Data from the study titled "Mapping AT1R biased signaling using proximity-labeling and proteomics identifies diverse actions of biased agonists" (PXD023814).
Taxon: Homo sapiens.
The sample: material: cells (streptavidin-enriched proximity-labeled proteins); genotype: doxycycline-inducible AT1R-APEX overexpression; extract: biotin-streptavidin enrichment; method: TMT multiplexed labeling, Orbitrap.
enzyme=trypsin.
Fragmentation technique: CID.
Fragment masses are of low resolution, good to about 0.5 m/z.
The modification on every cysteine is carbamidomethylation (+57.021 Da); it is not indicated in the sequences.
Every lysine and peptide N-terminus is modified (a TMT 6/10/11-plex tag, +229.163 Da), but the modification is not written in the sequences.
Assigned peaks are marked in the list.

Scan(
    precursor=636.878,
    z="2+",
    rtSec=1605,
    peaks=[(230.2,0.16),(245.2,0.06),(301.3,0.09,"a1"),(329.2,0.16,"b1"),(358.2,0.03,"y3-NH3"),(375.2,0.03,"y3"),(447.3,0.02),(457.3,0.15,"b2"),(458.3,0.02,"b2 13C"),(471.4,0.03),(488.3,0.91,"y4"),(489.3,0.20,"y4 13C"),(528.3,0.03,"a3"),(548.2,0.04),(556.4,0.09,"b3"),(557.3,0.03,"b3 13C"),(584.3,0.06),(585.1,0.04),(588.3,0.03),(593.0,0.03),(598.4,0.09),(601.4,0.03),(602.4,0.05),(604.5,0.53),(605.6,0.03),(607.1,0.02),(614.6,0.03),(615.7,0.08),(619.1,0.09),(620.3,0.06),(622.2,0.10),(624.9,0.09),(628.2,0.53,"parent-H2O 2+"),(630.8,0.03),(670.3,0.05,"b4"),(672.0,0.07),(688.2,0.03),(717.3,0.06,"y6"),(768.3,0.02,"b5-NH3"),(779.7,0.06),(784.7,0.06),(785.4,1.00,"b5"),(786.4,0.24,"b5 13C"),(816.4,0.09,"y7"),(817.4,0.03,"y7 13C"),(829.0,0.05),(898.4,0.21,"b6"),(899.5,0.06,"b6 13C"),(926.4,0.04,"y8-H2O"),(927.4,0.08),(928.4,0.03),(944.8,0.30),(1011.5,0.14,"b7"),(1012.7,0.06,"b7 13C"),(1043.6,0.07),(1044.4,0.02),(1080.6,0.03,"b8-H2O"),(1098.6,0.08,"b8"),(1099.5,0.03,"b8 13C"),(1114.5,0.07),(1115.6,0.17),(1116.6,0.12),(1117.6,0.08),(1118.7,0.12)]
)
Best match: VQVNDIISR, near certain
Chemical formula: C52[13C]4H98N15[15N]O17
Monoisotopic mass: 1271.7400 Da
Intensity explained: 59%
Bonds covered: 8 of 8
Order not shown by the fragments: none